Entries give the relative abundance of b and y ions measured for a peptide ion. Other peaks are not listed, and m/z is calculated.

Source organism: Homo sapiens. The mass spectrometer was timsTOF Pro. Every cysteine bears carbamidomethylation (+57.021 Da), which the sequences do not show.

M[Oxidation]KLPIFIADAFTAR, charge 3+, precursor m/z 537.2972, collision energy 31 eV
276.138 | 55 "b2"
347.204 | 64 "y3"
389.222 | 71 "b3"
432.732 | 78 "y8^2+"
486.274 | 32 "b4"
494.272 | 34 "y4"
565.309 | 37 "y5"
599.359 | 48 "b5"
680.336 | 35 "y6"
746.427 | 100 "b6"
751.373 | 55 "y7"
859.511 | 39 "b7"
864.457 | 31 "y8"
1011.526 | 6 "y9"

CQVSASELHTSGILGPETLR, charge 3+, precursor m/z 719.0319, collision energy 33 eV
289.096 | 58 "b2"
336.687 | 97 "y6^2+"
388.165 | 42 "b3"
389.251 | 53 "y3"
393.229 | 91 "y7^2+"
475.197 | 68 "b4"
506.729 | 60 "b9^2+"
557.253 | 100 "b10^2+"
615.346 | 43 "y5"
640.852 | 82 "y12^2+"
672.367 | 26 "y6"
697.394 | 64 "y13^2+"
742.364 | 24 "b14^2+"
762.309 | 24 "b7"
785.452 | 54 "y7"
805.431 | 73 "y15^2+"
840.949 | 88 "y16^2+"
875.393 | 48 "b8"
884.465 | 70 "y17^2+"
934.000 | 52 "y18^2+"
955.557 | 73 "y9"
1042.589 | 36 "y10"
1143.637 | 36 "y11"
1280.696 | 37 "y12"

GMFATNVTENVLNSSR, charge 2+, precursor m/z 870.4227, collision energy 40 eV
336.138 | 70 "b3"
407.175 | 24 "b4"
463.226 | 94 "y4"
508.222 | 100 "b5"
576.310 | 76 "y5"
622.265 | 46 "b6"
721.334 | 90 "b7"
789.421 | 84 "y7"
918.464 | 54 "y8"
1019.512 | 30 "y9"
1232.623 | 84 "y11"
1333.671 | 63 "y12"

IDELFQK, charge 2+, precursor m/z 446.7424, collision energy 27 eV
275.171 | 70 "y2"
358.161 | 82 "b3"
422.240 | 93 "y3"
535.324 | 93 "y4"
664.366 | 66 "y5"
746.372 | 66 "b6"
779.393 | 100 "y6"

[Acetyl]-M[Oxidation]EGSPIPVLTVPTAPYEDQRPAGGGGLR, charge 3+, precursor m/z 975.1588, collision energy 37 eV
463.149 | 88 "b4"
673.286 | 60 "b6"
871.434 | 56 "y17^2+"
968.538 | 26 "y10"
1028.035 | 59 "y20^2+"
1083.539 | 83 "b10"
1126.095 | 46 "y22^2+"
1231.164 | 100 "y24^2+"

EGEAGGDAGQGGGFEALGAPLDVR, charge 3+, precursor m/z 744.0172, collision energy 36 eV
274.187 | 27 "y2"
599.351 | 73 "y5"
651.346 | 61 "y13^2+"
670.388 | 52 "y6"
727.410 | 100 "y7"
743.886 | 65 "y15^2+"
840.494 | 74 "y8"
911.531 | 9 "y9"
1043.402 | 48 "b13"
1390.551 | 44 "b16"

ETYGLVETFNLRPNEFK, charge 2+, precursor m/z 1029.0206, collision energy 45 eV
294.181 | 83 "y2"
564.266 | 53 "b5"
663.335 | 31 "b6"
790.421 | 21 "y6"
893.425 | 100 "b8"
1265.664 | 20 "y10"
1394.706 | 72 "y11"
1493.775 | 9 "y12"

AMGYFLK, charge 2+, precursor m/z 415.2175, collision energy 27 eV
260.197 | 63 "y2"
407.265 | 61 "y3"
423.170 | 100 "b4"
570.329 | 34 "y4"
627.350 | 80 "y5"
758.391 | 72 "y6"

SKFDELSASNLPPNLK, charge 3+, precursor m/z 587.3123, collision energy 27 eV
260.197 | 19 "y2"
439.716 | 12 "b8^2+"
471.293 | 22 "y4"
568.345 | 100 "y5"
607.272 | 7 "b5"
681.429 | 24 "y6"
720.356 | 18 "b6"
795.472 | 23 "y7"
807.388 | 28 "b7"
878.425 | 16 "b8"
953.541 | 13 "y9"
965.457 | 20 "b9"
1079.500 | 3 "b10"

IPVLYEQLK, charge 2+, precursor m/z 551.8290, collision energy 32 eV
310.213 | 100 "b3"
388.255 | 99 "y3"
680.361 | 72 "y5"
793.445 | 83 "y6"
892.514 | 66 "y7"
989.567 | 93 "y8"

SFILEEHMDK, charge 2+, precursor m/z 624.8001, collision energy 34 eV
262.140 | 75 "y2"
348.192 | 85 "b3"
393.180 | 37 "y3"
530.239 | 84 "y4"
590.318 | 56 "b5"
659.282 | 78 "y5"
719.361 | 76 "b6"
788.324 | 100 "y6"
901.408 | 59 "y7"
1014.492 | 57 "y8"